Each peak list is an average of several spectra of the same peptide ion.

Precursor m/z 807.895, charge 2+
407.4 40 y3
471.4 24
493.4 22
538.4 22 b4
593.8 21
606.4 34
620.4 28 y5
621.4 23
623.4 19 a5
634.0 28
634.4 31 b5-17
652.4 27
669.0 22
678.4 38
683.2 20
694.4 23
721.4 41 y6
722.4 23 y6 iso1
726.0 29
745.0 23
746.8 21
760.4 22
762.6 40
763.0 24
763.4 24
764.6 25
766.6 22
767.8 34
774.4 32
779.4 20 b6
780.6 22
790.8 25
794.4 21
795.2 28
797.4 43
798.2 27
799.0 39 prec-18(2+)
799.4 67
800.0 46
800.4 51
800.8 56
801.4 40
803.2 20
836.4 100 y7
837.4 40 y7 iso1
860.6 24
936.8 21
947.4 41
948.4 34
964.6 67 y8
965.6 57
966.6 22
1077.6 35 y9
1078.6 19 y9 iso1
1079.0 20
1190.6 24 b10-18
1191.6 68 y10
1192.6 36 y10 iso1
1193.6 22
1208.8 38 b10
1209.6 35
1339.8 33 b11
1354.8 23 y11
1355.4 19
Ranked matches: {"FLYNLQDTNVMEK": "99%"}
Modified residues: none

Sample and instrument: In terms of species, the sample is from Danio rerio. Frag. method: CID. Low-resolution MS/MS; allow 0.5 m/z on fragment masses.